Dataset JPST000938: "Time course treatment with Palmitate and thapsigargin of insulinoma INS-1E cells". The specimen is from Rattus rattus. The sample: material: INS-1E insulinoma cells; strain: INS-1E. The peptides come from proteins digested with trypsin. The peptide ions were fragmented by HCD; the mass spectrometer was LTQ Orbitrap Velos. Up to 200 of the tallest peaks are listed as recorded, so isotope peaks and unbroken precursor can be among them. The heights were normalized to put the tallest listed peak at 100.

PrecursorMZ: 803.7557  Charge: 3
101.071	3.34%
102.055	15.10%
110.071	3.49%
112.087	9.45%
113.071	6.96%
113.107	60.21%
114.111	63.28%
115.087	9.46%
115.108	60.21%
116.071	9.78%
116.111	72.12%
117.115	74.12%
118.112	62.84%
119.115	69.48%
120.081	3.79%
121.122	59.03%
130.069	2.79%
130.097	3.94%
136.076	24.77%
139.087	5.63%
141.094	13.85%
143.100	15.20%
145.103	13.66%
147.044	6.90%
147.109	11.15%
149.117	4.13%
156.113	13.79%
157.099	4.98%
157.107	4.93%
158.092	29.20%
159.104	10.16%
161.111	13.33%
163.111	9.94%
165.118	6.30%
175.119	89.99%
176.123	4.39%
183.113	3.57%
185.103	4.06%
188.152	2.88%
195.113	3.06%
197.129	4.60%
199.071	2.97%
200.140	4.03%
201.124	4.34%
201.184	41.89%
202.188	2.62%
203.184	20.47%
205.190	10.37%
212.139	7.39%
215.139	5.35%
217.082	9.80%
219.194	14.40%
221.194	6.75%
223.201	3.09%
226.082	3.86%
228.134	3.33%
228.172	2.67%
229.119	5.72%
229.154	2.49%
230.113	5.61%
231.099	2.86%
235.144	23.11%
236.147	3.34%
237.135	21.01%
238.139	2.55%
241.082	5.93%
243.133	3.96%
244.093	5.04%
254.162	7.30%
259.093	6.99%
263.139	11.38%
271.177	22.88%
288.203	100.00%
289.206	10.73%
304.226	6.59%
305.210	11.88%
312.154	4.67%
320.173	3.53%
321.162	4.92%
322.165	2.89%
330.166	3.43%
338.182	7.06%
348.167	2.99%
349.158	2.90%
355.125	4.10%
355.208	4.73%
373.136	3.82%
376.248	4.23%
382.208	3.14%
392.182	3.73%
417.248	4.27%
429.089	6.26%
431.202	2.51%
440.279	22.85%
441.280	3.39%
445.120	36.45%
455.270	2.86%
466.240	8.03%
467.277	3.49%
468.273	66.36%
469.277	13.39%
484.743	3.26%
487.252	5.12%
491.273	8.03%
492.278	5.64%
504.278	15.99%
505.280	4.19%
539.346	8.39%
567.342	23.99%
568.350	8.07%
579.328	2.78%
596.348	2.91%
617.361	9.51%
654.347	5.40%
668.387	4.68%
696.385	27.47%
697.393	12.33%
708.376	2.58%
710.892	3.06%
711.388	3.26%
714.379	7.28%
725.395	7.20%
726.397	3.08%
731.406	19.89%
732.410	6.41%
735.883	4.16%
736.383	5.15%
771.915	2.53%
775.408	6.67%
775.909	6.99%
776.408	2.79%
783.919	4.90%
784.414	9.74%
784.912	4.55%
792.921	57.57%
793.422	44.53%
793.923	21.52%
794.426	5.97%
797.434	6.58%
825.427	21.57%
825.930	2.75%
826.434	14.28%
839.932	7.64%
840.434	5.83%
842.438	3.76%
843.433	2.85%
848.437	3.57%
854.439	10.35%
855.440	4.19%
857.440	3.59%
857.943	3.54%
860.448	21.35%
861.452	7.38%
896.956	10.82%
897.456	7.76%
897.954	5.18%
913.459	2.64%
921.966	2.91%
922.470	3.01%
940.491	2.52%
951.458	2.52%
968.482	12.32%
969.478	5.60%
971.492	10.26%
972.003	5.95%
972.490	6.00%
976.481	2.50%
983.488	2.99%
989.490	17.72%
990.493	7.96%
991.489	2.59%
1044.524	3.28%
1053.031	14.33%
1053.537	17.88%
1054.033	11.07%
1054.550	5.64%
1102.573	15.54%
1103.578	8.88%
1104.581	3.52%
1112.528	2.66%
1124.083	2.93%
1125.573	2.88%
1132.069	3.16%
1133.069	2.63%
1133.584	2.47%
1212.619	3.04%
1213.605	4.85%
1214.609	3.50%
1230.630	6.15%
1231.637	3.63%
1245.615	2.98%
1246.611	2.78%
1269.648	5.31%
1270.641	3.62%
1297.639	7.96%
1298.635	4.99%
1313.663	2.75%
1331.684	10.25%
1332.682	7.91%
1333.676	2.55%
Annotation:
immonium Q 101.07
immonium E 102.06
immonium R-NH3 112.09
reporter ion 113.11
reporter ion 114.11
reporter ion 115.11
reporter ion 116.11
reporter ion 117.12
reporter ion 118.11
reporter ion 119.12
reporter ion 121.12
immonium Y 136.08
y1-H2O 157.11
y1-NH3 158.09
y1 175.12
y1 iso1 176.12
internal IS-H2O 183.11
internal SE-H2O 199.07
internal NI-CO 200.14
internal IS 201.12
internal LE-CO 215.14
internal SE 217.08
internal EN-H2O 226.08
internal NI 228.13
internal VE 229.12
internal TQ 230.11
internal EE-CO 231.10
internal EE-H2O 241.08
internal LE 243.13
internal EN 244.09
internal PR 254.16
internal EE 259.09
y2-NH3 271.18
y2 288.20
y2 iso1 289.21
intact tag 305.21
internal ISE-H2O 312.15
internal ISE 330.17
internal EEN-H2O 355.13
internal PRT 355.21
internal EEN 373.14
y3 417.25
a1 440.28
a1 iso1 441.28
b1 468.27
b1 iso1 469.28
y4-NH3 487.25
y4 504.28
y4 iso1 505.28
a2 539.35
b2 567.34
b2 iso1 568.35
internal PRTQL 596.35
y5 617.36
b8++ 654.35
a3 668.39
b3 696.39
b3 iso1 697.39
b9++ 710.89
b9++ iso1 711.39
y6-NH3 714.38
internal PRTQLE 725.40
internal PRTQLE iso1 726.40
y6 731.41
y6 iso1 732.41
y12-NH3++ 735.88
y12-NH3++ iso1 736.38
b10++ 775.41
b10++ iso1 775.91
b10++ iso2 776.41
y13-H2O++ 783.92
y13-NH3++ 784.41
y13-NH3++ iso1 784.91
y13++ 792.92
y13++ iso1 793.42
y13++ iso2 793.92
y13++ iso3 794.43
a4 797.43
b4 825.43
b4 iso1 826.43
b11++ 839.93
b11++ iso1 840.43
y7-H2O 842.44
y7-H2O iso1 843.43
y14-H2O++ 848.44
y14++ 857.44
y14++ iso1 857.94
y7 860.45
y7 iso1 861.45
b12++ 896.96
b12++ iso1 897.46
b12++ iso2 897.95
y15-NH3++ 913.46
y15++ 921.97
y15++ iso1 922.47
y16++ 971.49
y16++ iso1 972.00
y16++ iso2 972.49
y8 989.49
y8 iso1 990.49
y8 iso2 991.49
b15-NH3++ 1053.03
b15-NH3++ iso1 1053.54
b15-NH3++ iso2 1054.03
b15-NH3++ iso3 1054.55
y9 1102.57
y9 iso1 1103.58
y9 iso2 1104.58
y10-H2O 1212.62
y10-NH3 1213.61
y10-NH3 iso1 1214.61
y10 1230.63
y10 iso1 1231.64
y11-H2O 1313.66
y11 1331.68
y11 iso1 1332.68
y11 iso2 1333.68
Matches: {"(itraq8)-YVEEPRTQLEENISELR": "very high"}
Chemical formula: C97[13C]7H169N28[15N]O36
Calculated mass: 2408.2490 Da
Cleavages seen: 15 of 16
Neutral mass: 2408.245 Da
Stretches of unproven order: P5-R6